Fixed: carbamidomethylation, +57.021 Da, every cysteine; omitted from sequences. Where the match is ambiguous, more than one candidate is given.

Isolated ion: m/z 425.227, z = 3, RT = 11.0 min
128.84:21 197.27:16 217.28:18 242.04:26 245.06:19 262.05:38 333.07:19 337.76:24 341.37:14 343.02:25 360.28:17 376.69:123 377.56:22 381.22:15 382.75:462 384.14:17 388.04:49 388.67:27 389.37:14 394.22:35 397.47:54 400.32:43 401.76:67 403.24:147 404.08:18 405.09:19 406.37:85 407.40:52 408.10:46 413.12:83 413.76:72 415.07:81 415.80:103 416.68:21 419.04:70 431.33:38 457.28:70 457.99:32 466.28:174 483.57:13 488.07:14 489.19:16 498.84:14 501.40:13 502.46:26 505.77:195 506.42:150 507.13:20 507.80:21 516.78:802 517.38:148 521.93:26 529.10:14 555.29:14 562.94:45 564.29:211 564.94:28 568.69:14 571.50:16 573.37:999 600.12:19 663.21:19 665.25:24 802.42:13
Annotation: y4 at 431.33 | y5 +A at 502.46 | y6 +Y at 665.25 | y7++ +H at 401.76 | y8++ +E at 466.28 | y9++ +T at 516.78 | y10++ +L at 573.37 | y10+++ at 382.75 | y11+++ +A at 406.37 | b3 +GAL at 242.04 | y10-H2O++ at 564.29 | y10-H2O+++ at 376.69 | b8-H2O++ or y4-H2O at 413.12
Best candidate: GALTEHYAAGKR 0.99
Mods: none; Elemental formula: C55H88N18O17; Explained intensity: 61%; Species: Trichococcus patagoniensis; Measured neutral mass: 1272.659 Da

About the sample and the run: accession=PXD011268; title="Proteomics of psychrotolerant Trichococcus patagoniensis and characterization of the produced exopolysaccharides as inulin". In terms of species, the sample is from Trichococcus patagoniensis. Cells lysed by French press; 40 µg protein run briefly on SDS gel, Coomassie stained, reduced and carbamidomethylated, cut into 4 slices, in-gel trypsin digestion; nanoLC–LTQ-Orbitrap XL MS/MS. The sample: strain: DSM 18806T; material: cells; treatment: growth at 30 °C; extract: French press lysate, in-gel tryptic digest; fraction: gel slice b. Enzyme: trypsin. MS2 fragmentation method: CID. Low-resolution MS/MS; allow 0.5 m/z on fragment masses.